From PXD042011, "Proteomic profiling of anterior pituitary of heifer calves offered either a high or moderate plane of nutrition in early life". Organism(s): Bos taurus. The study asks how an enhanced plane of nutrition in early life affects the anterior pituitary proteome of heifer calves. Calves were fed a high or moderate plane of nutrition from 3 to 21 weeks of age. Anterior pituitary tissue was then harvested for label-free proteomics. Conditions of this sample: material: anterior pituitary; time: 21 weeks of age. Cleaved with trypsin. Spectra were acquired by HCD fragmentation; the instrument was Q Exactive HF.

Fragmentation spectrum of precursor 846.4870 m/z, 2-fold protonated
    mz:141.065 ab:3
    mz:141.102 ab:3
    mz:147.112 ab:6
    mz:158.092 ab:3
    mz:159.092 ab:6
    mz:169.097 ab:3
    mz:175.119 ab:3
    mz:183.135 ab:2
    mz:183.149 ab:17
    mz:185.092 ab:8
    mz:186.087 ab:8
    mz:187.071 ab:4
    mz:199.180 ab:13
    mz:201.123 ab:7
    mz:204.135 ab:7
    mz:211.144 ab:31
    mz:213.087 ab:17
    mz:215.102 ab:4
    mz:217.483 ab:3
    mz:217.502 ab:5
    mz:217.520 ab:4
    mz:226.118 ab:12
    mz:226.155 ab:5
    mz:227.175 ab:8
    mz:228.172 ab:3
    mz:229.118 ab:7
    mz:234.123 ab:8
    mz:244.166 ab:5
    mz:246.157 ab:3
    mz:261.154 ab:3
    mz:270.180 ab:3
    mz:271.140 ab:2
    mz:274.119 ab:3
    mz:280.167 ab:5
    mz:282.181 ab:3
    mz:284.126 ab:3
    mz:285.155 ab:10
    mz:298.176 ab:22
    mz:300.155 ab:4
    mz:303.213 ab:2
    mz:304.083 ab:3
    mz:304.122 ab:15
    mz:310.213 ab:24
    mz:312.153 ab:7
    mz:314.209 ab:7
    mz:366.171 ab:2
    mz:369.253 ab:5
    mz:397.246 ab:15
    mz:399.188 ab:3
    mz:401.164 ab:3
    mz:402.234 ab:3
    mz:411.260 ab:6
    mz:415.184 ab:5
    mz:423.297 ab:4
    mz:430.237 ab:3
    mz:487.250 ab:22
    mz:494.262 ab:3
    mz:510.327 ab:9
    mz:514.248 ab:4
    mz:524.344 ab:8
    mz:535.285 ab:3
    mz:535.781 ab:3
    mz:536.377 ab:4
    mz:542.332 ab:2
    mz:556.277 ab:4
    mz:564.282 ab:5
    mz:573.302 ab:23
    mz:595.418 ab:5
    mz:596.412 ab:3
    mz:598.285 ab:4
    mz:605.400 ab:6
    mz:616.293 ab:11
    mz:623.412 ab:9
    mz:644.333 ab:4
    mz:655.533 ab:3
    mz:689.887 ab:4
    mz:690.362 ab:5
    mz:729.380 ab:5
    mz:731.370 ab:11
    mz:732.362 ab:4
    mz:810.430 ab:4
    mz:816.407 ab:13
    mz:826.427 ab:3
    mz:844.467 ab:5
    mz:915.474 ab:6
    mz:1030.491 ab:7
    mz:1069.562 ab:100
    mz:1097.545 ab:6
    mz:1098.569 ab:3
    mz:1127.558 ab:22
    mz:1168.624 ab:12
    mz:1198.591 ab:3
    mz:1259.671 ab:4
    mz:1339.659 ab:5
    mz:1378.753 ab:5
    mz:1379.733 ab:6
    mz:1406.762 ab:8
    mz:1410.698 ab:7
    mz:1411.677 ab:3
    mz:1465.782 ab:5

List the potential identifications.
LLSPIVPQISAPQSNK
Confidence: firm, 99%
Other possibilities: n/a

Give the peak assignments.
y1 at 147.112 | a2 at 199.180 | b2 at 227.175 | y2 at 261.154 | int(LSP-H2O) at 280.167 | int(LSP) at 298.176 | int(PIV) at 310.213 | b3 at 314.209 | int(SPIV) at 397.246 | b4 at 411.260 | b5 at 524.344 | y10^2 at 535.285 | y5-NH3 at 556.277 | y5 at 573.302 | a6 at 595.418 | b6-H2O at 605.400 | b6 at 623.412 | y6 at 644.333 | y13^2 at 689.887 | y7 at 731.370 | y8-H2O at 826.427 | y8 at 844.467 | y10 at 1069.562 | y11 at 1168.624 | y13 at 1378.753 | y14 at 1465.782

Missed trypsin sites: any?
No, none.